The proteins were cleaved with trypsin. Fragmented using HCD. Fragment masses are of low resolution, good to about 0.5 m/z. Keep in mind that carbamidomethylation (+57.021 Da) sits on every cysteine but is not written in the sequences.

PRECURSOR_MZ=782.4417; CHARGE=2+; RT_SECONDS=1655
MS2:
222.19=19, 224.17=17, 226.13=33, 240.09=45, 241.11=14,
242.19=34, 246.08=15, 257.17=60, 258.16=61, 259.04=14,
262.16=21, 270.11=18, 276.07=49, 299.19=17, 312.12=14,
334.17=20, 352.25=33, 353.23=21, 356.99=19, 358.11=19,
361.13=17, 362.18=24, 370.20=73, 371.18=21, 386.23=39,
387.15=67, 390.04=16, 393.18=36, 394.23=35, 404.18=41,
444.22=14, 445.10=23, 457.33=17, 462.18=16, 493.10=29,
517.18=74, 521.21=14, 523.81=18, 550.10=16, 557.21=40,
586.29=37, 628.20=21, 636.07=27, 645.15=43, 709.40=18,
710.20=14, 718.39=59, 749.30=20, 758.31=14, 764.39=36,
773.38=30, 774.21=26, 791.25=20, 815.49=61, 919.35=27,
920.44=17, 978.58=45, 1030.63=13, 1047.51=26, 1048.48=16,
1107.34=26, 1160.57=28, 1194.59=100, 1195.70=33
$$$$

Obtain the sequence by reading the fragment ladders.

For the precursor at m/z 782.4417 in charge state 2+, the neutral mass is 1562.869 Da.

y ions: C-terminus first, starting mass water plus a proton (19.018):
y2 276.07: +257.05 = a gap that could be A + W, or C(+57.02) + P, or E + K/Q, or R + T
y3 404.18: +128.11 = K/Q
y4 517.18: +113.00 = L/I
y6 758.31: +241.13 = a gap that could be K/Q + L/I
y7 815.49: +57.18 = G
y8 978.58: +163.09 = Y
y10 1194.59: +216.01 = a gap that could be D + T, or E + S
Delta mass, final y ion to intact peptide (MH+): 369.29 = residues not identified by this step

The b series goes from the N-terminus, and its starting value is a proton (1.007):
b2 257.17: +256.16 = a gap consistent with K/Q + K/Q
b3 370.20: +113.03 = L/I
b4 457.33: +87.13 = S
b5 586.29: +128.96 = E
b6 749.30: +163.01 = Y
b8 919.35: +170.05 = a gap that could be A + V, or G + L/I
b9 1047.51: +128.16 = K/Q
b10 1160.57: +113.06 = L/I
Gap between the last b ion and the whole peptide (MH+, less water): 385.30 = residues not identified by this step

Given the precursor mass, the b ion at 919.35 and the y ion at 758.31 break bonds that are 112.78 apart: L/I

Together the steps give [gap 256.16]LSEYGL(K/Q)L(K/Q)[gap 257.05], with each open stretch written as its mass. Leu and Ile weigh the same, so both are written L.

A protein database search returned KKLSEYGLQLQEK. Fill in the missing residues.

KK weighs 256.190, for the gap of 256.16.
EK weighs 257.138, for the gap of 257.05.
The whole peptide comes to 1562.867 Da, against 1562.869 measured.

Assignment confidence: almost certain
Peak identities:
y10 1194.59
y4 517.18
b3 370.20
y3-17 387.15
y7 815.49
b2 257.17
y12(2+) 718.39
y2 276.07
b2-17 240.09
y8 978.58
y3 404.18
b5 586.29
b3-18 352.25
y10+i 1195.70
precursor-18(2+) 773.38
b10 1160.57
b8 919.35
b9 1047.51
b3+i 371.18
b6 749.30
b12(2+) or y12-18(2+) 709.40
b8+i 920.44
b4 457.33
b9+i 1048.48
y6 758.31